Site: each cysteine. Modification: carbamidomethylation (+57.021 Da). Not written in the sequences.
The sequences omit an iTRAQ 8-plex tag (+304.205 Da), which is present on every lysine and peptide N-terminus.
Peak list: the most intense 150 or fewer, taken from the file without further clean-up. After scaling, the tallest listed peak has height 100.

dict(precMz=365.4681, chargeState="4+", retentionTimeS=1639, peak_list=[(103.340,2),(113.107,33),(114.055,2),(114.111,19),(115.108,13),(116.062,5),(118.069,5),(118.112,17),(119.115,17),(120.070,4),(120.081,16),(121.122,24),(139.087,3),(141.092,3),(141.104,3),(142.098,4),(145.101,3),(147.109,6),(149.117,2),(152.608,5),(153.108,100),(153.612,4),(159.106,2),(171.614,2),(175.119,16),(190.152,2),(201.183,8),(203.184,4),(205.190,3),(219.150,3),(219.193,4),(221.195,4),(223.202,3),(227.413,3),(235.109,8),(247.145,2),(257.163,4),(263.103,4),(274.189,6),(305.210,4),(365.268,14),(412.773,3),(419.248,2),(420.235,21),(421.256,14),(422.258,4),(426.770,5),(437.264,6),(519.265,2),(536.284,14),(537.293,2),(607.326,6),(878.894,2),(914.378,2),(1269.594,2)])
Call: DKADFVR - confident
Modified residues: only the fixed ones
Formula: C51[13C]14H107N17[15N]2O18
Backbone bonds with an ion: 6 of 6
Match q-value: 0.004
Stretches of unproven order: none
Fragment matches:
* 113.107 = reporter
* 114.111 = reporter
* 115.108 = reporter
* 118.112 = reporter
* 119.115 = reporter
* 121.122 = reporter
* 175.119 = y1
* 257.163 = y2-NH3
* 274.189 = y2
* 420.235 = b1
* 421.256 = y3
* 422.258 = y3 13C
* 426.770 = b2^2
* 519.265 = y4-NH3
* 536.284 = y4
* 607.326 = y5

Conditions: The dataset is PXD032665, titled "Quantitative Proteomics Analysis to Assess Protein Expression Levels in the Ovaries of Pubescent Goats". Sample from Capra hircus. Sample conditions: strain: Anhui white goat; material: ovary; itraq mix: prepubertal and pubertal ovaries. The peptides come from proteins digested with trypsin. Acquisition instrument: Q Exactive HF.